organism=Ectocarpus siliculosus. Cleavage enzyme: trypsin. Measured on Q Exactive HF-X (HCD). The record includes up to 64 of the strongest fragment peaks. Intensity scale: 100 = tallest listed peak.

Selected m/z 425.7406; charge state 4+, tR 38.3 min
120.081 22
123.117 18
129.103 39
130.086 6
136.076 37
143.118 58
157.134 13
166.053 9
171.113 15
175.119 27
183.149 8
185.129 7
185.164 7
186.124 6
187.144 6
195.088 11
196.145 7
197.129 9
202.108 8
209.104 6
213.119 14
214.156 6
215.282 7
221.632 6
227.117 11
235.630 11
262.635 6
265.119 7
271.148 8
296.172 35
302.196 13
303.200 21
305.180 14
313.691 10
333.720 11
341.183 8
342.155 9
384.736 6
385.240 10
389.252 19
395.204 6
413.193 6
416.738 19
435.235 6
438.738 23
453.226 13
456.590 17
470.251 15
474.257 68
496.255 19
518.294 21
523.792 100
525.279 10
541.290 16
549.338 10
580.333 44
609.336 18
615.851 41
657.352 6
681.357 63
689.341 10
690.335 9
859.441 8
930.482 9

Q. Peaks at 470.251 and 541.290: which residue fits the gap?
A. Peak-to-peak difference 71.039; matches alanine (A), residue mass 71.037.

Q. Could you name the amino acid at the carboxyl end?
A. Arginine (R)

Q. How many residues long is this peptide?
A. A total of 15 residues.

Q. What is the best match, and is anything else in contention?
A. KFGHAIVAGIDRYPR
Certainty: confident, 99%
Close rivals: none

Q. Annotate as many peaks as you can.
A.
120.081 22 immonium F
123.117 18 none
129.103 39 none
130.086 6 none
136.076 37 immonium Y
143.118 58 int(VA-28)
157.134 13 int(AI-28)
166.053 9 none
171.113 15 int(VA)
175.119 27 y1
183.149 8 none
185.129 7 int(AI)
185.164 7 none
186.124 6 none
187.144 6 none
195.088 11 int(GH)
196.145 7 none
197.129 9 none
202.108 8 none
209.104 6 int(HA)
213.119 14 none
214.156 6 none
215.282 7 none
221.632 6 none
227.117 11 b4-17^2
235.630 11 b4^2
262.635 6 b5-17^2
265.119 7 none
271.148 8 b5^2
296.172 35 y4^2
302.196 13 none
303.200 21 none
305.180 14 none
313.691 10 none
333.720 11 none
341.183 8 none
342.155 9 int(FGH)
384.736 6 none
385.240 10 none
389.252 19 none
395.204 6 none
413.193 6 int(FGHA)
416.738 19 none
435.235 6 y3
438.738 23 y7^2
453.226 13 b4-17
456.590 17 y12^3
470.251 15 b4
474.257 68 y8^2
496.255 19 none
518.294 21 none
523.792 100 y9^2
525.279 10 none
541.290 16 b5
549.338 10 none
580.333 44 y10^2
609.336 18 none
615.851 41 y11^2
657.352 6 none
681.357 63 none
689.341 10 y5-17
690.335 9 none
859.441 8 y7-17
930.482 9 y8-17

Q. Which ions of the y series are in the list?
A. y1, y3, y4, y7, y8, y9, y10, y11 and y12.

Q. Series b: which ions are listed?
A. b4 and b5.